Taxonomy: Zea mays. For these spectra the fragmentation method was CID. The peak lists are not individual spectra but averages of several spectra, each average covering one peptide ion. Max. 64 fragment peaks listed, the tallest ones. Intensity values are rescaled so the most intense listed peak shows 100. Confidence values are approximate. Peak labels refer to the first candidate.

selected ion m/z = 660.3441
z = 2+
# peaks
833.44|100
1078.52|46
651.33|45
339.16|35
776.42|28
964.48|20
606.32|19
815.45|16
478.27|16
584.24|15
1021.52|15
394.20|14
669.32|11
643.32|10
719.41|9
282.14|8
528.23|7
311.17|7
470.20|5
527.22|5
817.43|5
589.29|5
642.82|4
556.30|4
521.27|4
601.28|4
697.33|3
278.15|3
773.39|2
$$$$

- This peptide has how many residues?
  Peptide length = 13 residues.

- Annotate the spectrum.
  278.15 -> y2, 282.14 -> b3-NH3, 339.16 -> b4-NH3, 470.20 -> b5-NH3, 478.27 -> y4, 527.22 -> b6-NH3, 584.24 -> b7-NH3, 589.29 -> y5-NH3, 601.28 -> b7, 606.32 -> y5, 651.33 -> parent-H2O²⁺, 697.33 -> b8-NH3, 719.41 -> y6, 776.42 -> y7, 815.45 -> y8-H2O, 833.44 -> y8, 964.48 -> y9, 1021.52 -> y10, 1078.52 -> y11

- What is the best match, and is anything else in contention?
  QIGGMGGLQSLMK (prob. 99%)

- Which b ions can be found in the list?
  b7.